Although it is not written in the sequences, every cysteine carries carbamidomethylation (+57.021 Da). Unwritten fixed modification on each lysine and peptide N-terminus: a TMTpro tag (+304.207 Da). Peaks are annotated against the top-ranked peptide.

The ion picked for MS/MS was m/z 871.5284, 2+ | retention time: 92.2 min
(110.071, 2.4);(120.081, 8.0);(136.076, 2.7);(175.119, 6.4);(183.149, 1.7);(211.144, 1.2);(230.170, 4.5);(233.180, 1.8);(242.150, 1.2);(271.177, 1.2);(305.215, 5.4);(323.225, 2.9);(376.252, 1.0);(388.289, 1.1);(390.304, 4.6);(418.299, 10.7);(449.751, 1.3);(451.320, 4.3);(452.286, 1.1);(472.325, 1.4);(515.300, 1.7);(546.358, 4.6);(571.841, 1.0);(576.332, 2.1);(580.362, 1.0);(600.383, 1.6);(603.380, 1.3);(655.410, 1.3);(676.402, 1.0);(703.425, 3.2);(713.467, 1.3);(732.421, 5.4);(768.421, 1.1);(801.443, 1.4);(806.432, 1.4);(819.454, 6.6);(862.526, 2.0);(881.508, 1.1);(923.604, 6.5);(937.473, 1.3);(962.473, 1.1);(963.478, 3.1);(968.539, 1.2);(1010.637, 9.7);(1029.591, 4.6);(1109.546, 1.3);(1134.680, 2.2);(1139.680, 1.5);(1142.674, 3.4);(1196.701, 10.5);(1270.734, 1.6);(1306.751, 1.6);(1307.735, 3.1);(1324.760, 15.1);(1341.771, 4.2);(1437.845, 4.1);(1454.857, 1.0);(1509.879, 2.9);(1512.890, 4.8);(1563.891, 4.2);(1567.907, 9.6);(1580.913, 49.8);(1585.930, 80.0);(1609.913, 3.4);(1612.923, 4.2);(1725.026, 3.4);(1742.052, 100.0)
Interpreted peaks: y1 175.119, y2-NH3 271.177, intact tag 305.215, a1 390.304, b1 418.299, int(PLLQ) 452.286, y4 472.325, b2 546.358, y5 600.383, b3 603.380, y6 713.467, b4 732.421, b5-H2O 801.443, b5 819.454, p-H2O++ 862.526, y8 923.604, y9 1010.637, b7 1029.591, y10 1139.680, b8 1142.674, y11 1196.701, b9 1270.734, y12-H2O 1306.751, y12-NH3 1307.735, y12 1324.760, b10 1341.771, b11 1454.857, p 1742.052
Peptide call: LQGESPLLQALIR
Est. probability: 0.99
Modified residues: only the fixed ones
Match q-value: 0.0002
From protein: Nuclear receptor interacting protein 2 (Nrip2, A0A8I6APM8)
Neutral mass: 1741.042 Da
Order not shown by the fragments: P6-L7

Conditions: Sample: Rattus norvegicus. Conditions of this sample: material: hippocampus; time: young adult (8 weeks old at start); tmt mix: ethanol gavage and water gavage rats; fraction: 14. Peptides were generated by digestion with trypsin. These spectra were measured on Q Exactive HF.